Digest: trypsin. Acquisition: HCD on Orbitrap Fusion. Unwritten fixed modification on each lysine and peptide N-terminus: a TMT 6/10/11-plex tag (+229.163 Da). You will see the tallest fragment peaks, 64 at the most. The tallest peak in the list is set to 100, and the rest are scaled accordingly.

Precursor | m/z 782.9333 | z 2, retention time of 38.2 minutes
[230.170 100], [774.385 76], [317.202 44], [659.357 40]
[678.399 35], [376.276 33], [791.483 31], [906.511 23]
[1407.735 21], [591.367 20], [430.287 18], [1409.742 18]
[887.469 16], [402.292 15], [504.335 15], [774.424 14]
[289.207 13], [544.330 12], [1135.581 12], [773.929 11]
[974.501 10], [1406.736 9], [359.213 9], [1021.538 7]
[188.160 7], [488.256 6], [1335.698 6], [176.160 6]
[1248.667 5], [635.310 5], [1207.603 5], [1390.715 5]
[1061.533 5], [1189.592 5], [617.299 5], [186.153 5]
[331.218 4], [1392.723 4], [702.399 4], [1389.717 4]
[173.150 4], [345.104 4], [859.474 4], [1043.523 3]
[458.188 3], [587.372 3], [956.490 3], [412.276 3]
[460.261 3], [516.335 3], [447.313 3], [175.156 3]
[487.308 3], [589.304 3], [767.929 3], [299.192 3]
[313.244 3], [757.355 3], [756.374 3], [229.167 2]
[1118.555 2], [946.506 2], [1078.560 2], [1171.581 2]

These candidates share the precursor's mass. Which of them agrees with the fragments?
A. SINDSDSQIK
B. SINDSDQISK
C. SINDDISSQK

Option C: SINDDISSQK.

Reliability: 0.99
Marked peaks: 376.276 is y_1 | 504.335 is y_2 | 591.367 is y_3 | 678.399 is y_4 | 791.483 is y_5 | 906.511 is y_6 | 1021.538 is y_7 | 1135.581 is y_8 | 1248.667 is y_9 | 317.202 is b_1 | 430.287 is b_2 | 544.330 is b_3 | 659.357 is b_4 | 774.385 is b_5 | 887.469 is b_6 | 974.501 is b_7 | 1061.533 is b_8 | 1189.592 is b_9 | 487.308 is y_2-NH3 | 1118.555 is y_8-NH3 | 412.276 is b_2-H2O | 756.374 is b_5-H2O | 757.355 is b_5-NH3 | 956.490 is b_7-H2O | 1043.523 is b_8-H2O | 1171.581 is b_9-H2O | 289.207 is a_1 | 402.292 is a_2 | 516.335 is a_3 | 859.474 is a_6 | 946.506 is a_7 | 773.929 is prec-H2O^2 | 774.424 is prec-NH3^2 | 345.104 is int NDD | 458.188 is int INDD | 230.170 is whole tag